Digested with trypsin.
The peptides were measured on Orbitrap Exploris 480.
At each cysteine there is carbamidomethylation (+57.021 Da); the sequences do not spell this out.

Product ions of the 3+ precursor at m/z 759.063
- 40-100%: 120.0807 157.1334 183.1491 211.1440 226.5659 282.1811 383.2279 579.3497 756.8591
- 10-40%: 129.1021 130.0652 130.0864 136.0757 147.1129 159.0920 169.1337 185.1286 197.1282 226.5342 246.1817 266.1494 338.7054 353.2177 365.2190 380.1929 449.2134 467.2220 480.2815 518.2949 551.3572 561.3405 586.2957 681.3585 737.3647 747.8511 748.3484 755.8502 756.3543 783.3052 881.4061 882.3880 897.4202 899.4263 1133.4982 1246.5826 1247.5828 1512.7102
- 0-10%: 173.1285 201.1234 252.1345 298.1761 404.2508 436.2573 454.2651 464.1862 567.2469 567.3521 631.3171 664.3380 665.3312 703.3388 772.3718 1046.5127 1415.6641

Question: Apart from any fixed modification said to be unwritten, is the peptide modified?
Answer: Yes. To be listed: dioxidation on W15.

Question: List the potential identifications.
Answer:
* AIPLATPVPPANSFW(diox)YNSAVK - 0.90

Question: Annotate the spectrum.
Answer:
y1 +K 147.1129
y2 +V 246.1817
y4 +SA 404.2508
y5 +N 518.2949
y6 +Y 681.3585
y7 +W(diox) 899.4263
y10 +NSF 1247.5828
y12 +PA 1415.6641
y13 +P 1512.7102
y13++ 756.8591
b2 +AI 185.1286
b3 +P 282.1811
b6 +LAT 567.3521
y1-H2O 129.1021
y1-NH3 130.0864
y6-NH3 664.3380
y7-H2O 881.4061
y13-H2O++ 747.8511
y13-NH3++ 748.3484
a2 157.1334
int. PV-CO 169.1337
int. IP-CO 183.1491
int. PV 197.1282
int. IP 211.1440
int. PPA 266.1494
int. TPV 298.1761
int. VPPA 365.2190
int. PPAN 380.1929
int. PLAT 383.2279
int. PPANS 467.2220
int. PLATP 480.2815
int. PLATPV 579.3497
immonium F 120.0807
immonium Y 136.0757
immonium W 159.0920

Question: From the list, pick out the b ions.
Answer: b2, b3 and b6.

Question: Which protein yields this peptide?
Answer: ABC-type dipeptide transport system, periplasmic component (Ferpe_1462, H9UDD8), residues 360 to 380.

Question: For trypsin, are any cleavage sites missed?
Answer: Zero missed sites.